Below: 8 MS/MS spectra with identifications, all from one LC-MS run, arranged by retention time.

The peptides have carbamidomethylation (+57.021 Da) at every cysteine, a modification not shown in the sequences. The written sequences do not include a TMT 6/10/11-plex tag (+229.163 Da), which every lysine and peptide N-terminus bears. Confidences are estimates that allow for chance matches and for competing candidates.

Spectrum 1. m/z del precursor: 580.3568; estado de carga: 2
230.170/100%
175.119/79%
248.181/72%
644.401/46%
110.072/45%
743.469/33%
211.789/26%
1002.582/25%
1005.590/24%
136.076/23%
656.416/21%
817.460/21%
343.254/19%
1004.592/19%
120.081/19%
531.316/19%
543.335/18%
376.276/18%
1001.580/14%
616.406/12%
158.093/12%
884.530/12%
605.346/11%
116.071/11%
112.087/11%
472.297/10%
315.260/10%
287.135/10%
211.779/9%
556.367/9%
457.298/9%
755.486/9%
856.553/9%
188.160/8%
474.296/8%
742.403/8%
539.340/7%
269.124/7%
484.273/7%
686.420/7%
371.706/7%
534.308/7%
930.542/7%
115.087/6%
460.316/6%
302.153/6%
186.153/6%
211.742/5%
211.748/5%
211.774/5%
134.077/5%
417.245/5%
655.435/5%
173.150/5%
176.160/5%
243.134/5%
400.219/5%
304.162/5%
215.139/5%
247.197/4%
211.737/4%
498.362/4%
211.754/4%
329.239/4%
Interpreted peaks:
m/z 230.17: whole tag
m/z 175.12: y1
m/z 644.40: b4
m/z 743.47: b5
m/z 817.46: y7
m/z 343.25: b1
m/z 531.32: b3
m/z 616.41: a4
m/z 158.09: y1-NH3
m/z 112.09: immonium R-NH3
m/z 315.26: a1
m/z 287.14: y2-NH3
m/z 856.55: b6
m/z 474.30: b2
m/z 686.42: y6
m/z 302.15: int MGL
m/z 417.25: y3
m/z 400.22: y3-NH3
m/z 304.16: y2
Ranked matches:
* LMGLVIER - 0.99

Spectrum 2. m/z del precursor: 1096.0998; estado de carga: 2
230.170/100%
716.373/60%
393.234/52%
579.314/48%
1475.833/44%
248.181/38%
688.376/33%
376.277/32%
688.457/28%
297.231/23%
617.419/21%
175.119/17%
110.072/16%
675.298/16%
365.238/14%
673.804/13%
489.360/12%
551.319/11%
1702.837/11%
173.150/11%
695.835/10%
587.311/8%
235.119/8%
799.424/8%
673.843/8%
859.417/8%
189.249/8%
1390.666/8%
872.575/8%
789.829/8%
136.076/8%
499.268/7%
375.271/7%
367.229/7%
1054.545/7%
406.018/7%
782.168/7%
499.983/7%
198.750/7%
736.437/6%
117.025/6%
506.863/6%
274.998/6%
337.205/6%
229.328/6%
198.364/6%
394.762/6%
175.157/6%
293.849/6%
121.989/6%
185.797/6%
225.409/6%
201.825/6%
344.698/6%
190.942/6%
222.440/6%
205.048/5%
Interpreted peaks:
m/z 230.17: whole tag
m/z 716.37: b3
m/z 393.23: b1
m/z 579.31: b2
m/z 1475.83: y11
m/z 688.38: a3
m/z 376.28: y1
m/z 688.46: y4
m/z 617.42: y3
m/z 110.07: immonium H
m/z 675.30: int PFTEEA
m/z 365.24: a1
m/z 489.36: y2
m/z 551.32: a2
m/z 1702.84: b12
m/z 695.84: b9 2+
m/z 235.12: int HP
m/z 1390.67: b9
m/z 872.58: y6
m/z 136.08: immonium Y
Ranked matches:
* YWHPFTEEAIAQIK - 0.99

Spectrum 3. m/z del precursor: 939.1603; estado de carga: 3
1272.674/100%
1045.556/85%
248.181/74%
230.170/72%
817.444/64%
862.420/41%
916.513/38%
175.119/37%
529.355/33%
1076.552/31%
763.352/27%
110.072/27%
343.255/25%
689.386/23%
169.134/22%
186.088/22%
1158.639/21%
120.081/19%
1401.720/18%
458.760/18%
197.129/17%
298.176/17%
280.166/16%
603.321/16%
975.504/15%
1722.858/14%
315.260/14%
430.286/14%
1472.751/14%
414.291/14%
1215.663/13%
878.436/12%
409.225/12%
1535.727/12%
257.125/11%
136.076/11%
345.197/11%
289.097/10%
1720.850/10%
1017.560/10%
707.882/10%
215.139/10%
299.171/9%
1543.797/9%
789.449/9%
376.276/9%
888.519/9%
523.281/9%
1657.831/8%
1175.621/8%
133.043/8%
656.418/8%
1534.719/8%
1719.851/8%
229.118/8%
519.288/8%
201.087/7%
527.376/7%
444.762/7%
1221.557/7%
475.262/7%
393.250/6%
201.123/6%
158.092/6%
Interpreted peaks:
m/z 1272.67: y12
m/z 1045.56: b7
m/z 230.17: whole tag
m/z 817.44: b5
m/z 862.42: y8
m/z 916.51: b6
m/z 175.12: y1
m/z 529.36: b3
m/z 1076.55: y10
m/z 763.35: y7
m/z 343.26: b1
m/z 689.39: b4
m/z 169.13: int PV-CO
m/z 186.09: int GQ
m/z 1158.64: b8
m/z 1401.72: y13
m/z 197.13: int PV
m/z 298.18: int PVT
m/z 280.17: int PVT-H2O
m/z 603.32: y6
m/z 975.50: y9
m/z 315.26: a1
m/z 430.29: b2
m/z 1472.75: y14
m/z 1215.66: b9
m/z 257.13: int GQA
m/z 289.10: int CQ
m/z 1017.56: a7
m/z 215.14: int TI
m/z 299.17: int IGQ
m/z 1543.80: b12
m/z 789.45: a5
m/z 888.52: a6
m/z 1657.83: y16
m/z 1175.62: y11
m/z 133.04: immonium C(cam)
m/z 229.12: int VE
m/z 201.09: int AE
m/z 475.26: y4
m/z 201.12: int VT
m/z 158.09: y1-NH3
Ranked matches:
* LSVCQVEIGQAEPVTIVCGASNVR - 0.99

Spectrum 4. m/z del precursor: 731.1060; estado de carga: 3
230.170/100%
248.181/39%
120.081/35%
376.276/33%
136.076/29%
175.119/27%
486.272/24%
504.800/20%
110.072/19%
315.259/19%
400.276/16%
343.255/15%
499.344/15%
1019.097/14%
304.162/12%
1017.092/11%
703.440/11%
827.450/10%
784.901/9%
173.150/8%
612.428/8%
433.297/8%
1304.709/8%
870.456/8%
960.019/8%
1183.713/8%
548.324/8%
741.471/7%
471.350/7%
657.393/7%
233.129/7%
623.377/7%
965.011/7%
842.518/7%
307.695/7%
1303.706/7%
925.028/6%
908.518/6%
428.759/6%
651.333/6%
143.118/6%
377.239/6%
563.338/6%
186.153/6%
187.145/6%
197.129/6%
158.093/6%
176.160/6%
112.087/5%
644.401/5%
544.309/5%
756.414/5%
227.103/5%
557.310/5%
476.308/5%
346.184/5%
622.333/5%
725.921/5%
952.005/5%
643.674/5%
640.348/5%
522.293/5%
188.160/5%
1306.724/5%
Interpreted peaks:
m/z 230.17: whole tag
m/z 376.28: y1
m/z 504.80: y4 2+
m/z 315.26: a1
m/z 400.28: b2
m/z 343.26: b1
m/z 499.34: b3
m/z 612.43: b4
m/z 1183.71: b9
m/z 741.47: b5
m/z 471.35: a3
m/z 842.52: b6
m/z 925.03: y12 2+
m/z 908.52: b12 2+
m/z 651.33: y3
m/z 725.92: y8 2+
Ranked matches:
* IGVIETLLDKCDK - 0.99

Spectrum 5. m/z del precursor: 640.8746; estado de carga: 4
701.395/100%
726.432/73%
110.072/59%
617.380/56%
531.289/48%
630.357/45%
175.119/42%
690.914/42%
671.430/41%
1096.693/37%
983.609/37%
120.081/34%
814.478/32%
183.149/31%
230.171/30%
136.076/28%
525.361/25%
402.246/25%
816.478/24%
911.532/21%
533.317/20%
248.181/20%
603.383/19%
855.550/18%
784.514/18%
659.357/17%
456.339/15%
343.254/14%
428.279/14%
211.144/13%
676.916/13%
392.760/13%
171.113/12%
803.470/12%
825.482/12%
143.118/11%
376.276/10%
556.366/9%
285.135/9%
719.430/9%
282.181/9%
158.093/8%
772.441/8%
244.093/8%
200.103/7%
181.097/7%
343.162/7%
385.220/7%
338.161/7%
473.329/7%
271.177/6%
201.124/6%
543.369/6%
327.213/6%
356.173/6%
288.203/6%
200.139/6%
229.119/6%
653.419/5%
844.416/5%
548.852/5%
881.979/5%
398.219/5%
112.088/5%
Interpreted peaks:
m/z 701.40: y6
m/z 726.43: b11 2+
m/z 110.07: immonium H
m/z 617.38: b9 2+
m/z 531.29: y4
m/z 630.36: y5
m/z 175.12: y1
m/z 690.91: b10 2+
m/z 671.43: b4
m/z 1096.69: b8
m/z 983.61: b7
m/z 120.08: immonium F
m/z 814.48: y7
m/z 183.15: int PL-CO
m/z 230.17: whole tag
m/z 525.36: b3-H2O
m/z 402.25: y3
m/z 816.48: b13-H2O 2+
m/z 911.53: y8
m/z 855.55: b6
m/z 784.51: b5
m/z 456.34: b2
m/z 343.25: b1
m/z 211.14: int PL
m/z 171.11: int AV
m/z 825.48: b13 2+
m/z 143.12: int AV-CO
m/z 285.14: int HF
m/z 282.18: int PLA
m/z 158.09: y1-NH3
m/z 244.09: int EN
m/z 200.10: int AQ
m/z 343.16: int VEN
m/z 385.22: y3-NH3
m/z 271.18: y2-NH3
m/z 201.12: int IS
m/z 543.37: b3
m/z 356.17: int HFA
m/z 288.20: y2
m/z 229.12: int VE
m/z 653.42: b4-H2O
m/z 398.22: int LHF
m/z 112.09: immonium R-NH3
Ranked matches:
* LISQIAQLHFAPTPLAVENLR - 0.99

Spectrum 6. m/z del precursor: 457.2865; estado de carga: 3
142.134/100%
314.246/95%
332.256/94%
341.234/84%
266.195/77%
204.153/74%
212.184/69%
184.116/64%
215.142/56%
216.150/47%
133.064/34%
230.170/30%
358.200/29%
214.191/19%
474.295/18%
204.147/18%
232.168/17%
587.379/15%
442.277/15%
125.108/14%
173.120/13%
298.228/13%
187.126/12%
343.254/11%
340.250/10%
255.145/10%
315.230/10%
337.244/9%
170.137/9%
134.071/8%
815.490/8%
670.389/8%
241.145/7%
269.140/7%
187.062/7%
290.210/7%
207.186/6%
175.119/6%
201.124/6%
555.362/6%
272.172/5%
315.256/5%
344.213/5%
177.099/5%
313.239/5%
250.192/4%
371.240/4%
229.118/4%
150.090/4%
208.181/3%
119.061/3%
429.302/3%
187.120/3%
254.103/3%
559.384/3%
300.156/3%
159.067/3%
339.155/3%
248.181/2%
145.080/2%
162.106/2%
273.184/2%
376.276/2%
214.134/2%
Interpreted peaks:
m/z 230.17: whole tag
m/z 474.30: b2
m/z 587.38: b3
m/z 442.28: y4
m/z 343.25: b1
m/z 255.15: y2-NH3
m/z 815.49: b5
m/z 670.39: y6
m/z 175.12: y1
m/z 555.36: y5
m/z 272.17: y2
m/z 315.26: a1
m/z 371.24: y3
m/z 559.38: a3
Ranked matches:
* LMLIDIAVPR - 0.90

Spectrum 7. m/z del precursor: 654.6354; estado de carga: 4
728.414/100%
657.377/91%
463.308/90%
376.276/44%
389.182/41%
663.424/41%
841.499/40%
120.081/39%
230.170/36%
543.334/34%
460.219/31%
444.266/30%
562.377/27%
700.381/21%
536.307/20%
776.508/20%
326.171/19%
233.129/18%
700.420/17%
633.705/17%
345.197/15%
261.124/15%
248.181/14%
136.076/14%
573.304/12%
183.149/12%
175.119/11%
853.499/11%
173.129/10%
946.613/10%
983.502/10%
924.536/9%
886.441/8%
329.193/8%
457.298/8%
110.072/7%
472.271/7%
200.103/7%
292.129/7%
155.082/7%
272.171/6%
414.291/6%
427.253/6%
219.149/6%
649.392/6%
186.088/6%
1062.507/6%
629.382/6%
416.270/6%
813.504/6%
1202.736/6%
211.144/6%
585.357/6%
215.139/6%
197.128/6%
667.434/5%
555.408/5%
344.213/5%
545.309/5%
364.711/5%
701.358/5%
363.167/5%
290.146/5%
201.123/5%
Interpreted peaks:
m/z 728.41: b5
m/z 657.38: b4
m/z 463.31: y2
m/z 376.28: y1
m/z 389.18: int PYQ
m/z 663.42: y4
m/z 841.50: b6
m/z 230.17: whole tag
m/z 543.33: b3
m/z 460.22: int PYQA
m/z 444.27: b2
m/z 562.38: y3
m/z 776.51: y5
m/z 233.13: int PY-CO
m/z 700.42: a5
m/z 345.20: b1
m/z 261.12: int PY
m/z 136.08: immonium Y
m/z 573.30: int PYQAI
m/z 183.15: int IP-CO
m/z 173.13: int TV-CO
m/z 946.61: y7
m/z 200.10: int QA
m/z 292.13: int YQ
m/z 186.09: int NA
m/z 629.38: a4
m/z 416.27: a2
m/z 813.50: a6
m/z 1202.74: y9
m/z 211.14: int IP
m/z 215.14: int LT
m/z 197.13: int LT-H2O
m/z 701.36: int PYQAIQ
m/z 363.17: int YQA
m/z 201.12: int TV
Ranked matches:
* DVVNAIPYQAIQQGLLTVSK - 0.99
Probable co-eluting peptide: NLPLADAFELICK (3+), giving b2 457.30, y2 536.31, y3 649.39, b4 667.43, b6 853.50, b7 924.54

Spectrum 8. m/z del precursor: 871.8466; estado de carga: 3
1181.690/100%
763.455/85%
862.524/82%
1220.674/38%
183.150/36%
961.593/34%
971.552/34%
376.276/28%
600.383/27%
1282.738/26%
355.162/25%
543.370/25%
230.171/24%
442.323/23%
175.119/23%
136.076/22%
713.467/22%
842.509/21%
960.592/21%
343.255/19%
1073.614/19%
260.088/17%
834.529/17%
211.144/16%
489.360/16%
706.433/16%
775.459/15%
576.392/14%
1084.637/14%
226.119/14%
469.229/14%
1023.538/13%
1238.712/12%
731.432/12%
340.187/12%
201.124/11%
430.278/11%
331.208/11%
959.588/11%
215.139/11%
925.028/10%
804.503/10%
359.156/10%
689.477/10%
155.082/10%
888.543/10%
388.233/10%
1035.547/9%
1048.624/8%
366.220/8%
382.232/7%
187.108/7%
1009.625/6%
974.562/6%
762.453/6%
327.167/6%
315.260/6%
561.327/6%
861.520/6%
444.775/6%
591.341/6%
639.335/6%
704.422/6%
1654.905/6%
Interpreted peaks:
m/z 376.28: y1
m/z 230.17: whole tag
m/z 960.59: y7
m/z 1073.61: b8
m/z 489.36: y2
m/z 775.46: b5
m/z 576.39: y3
m/z 959.59: b7
m/z 804.50: y5
m/z 689.48: y4
m/z 888.54: b6
m/z 1009.63: b8-CH4SO
m/z 762.45: y13-NH3 2+
m/z 591.34: b3
m/z 704.42: b4
Ranked matches:
* TLM(ox)LALANPGAEIIGVDLSLK - 0.90
Probable co-eluting peptide: LVTYGVVSGDITPIEEIGIVGVR (3+), giving y1 175.12, y3 331.21, y4 430.28, b2 442.32, b3 543.37, y6 600.38, b4 706.43, y7 713.47, b5 763.46, y8 842.51, b6 862.52, b7 961.59, y9 971.55, b8 1048.62, y10 1084.64, y11 1181.69, b10 1220.67, y12 1282.74, y16 1654.91

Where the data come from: Derived from Synechococcus elongatus PCC 7942 = FACHB-805. The study installs and optimizes an orthogonal degron system for inducible, controlled protein degradation in the cyanobacterium Synechococcus elongatus PCC 7942. Proteome-wide effects were assessed by TMT-labelled quantitative proteomics comparing uninduced cultures with cultures induced for 2 h and 4 h, three replicates each, all multiplexed in one run. Experimental condition: strain: PCC 7942; method: TMT labelling, nanoLC-MS/MS Q Exactive HF-X, HCD DDA; mixed conditions: uninduced, 2 h induced, 4 h induced degron system (3 replicates each). The protease used was trypsin.